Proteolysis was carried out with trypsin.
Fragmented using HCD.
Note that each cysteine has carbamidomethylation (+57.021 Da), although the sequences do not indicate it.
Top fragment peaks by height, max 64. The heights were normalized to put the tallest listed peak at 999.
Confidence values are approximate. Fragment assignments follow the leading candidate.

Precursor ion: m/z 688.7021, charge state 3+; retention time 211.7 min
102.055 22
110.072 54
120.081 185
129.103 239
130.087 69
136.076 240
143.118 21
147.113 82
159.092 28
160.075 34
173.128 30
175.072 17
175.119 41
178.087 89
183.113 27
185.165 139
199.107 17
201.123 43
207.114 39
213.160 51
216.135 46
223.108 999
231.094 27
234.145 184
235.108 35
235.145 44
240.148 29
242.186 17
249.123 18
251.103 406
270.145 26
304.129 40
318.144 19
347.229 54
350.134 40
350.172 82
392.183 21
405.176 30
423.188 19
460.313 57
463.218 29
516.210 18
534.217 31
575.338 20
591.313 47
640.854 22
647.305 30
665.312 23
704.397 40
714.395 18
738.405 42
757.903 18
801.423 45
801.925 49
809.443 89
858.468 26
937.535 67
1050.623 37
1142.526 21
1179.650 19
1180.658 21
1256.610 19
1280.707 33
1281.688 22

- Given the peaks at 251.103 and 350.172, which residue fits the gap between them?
  The interval measures 99.069 and matches valine (V), residue mass 99.068.

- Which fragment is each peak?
  147.113 y1+ | 234.145 y2+ | 347.229 y3+ | 460.313 y4+ | 575.338 y5+ | 738.405 y6+ | 809.443 y7+ | 937.535 y8+ | 1050.623 y9+ | 1179.650 y10+ | 1280.707 y11+ | 640.854 y11++ | 714.395 y12++ | 757.903 y13++ | 801.423 y14++ | 251.103 b2+ | 350.172 b3+ | 129.103 y1-H2O+ | 130.087 y1-NH3+ | 216.135 y2-H2O+ | 223.108 a2+ | 173.128 internal IS-CO | 175.072 internal SS | 183.113 internal IS-H2O | 185.165 internal VI-CO | 201.123 internal IS | 207.114 internal SF-CO | 213.160 internal VI | 235.108 internal SF | 242.186 internal LK | 249.123 internal FT | 350.134 internal AYD | 392.183 internal YDL | 423.188 internal SSFT | 463.218 internal AYDL | 102.055 imm E | 120.081 imm F | 136.076 imm Y | 801.925 y14++ iso1 | 1180.658 y10+ iso1

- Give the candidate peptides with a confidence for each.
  {"SYVISSFTELKAYDLLSK": "99%"}

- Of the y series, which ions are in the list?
  y1, y2, y3, y4, y5, y6, y7, y8, y9, y10, y11, y12, y13 and y14.

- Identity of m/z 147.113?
  Identity of m/z 147.113: y1+ - the last residue (K), charge 1+.

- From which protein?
  1-phosphatidylinositol 4,5-bisphosphate phosphodiesterase beta-2 (PLCB2, Q00722), residues 570 to 587.

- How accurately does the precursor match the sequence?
  Theoretical m/z 688.7015; mass error +0.9 ppm.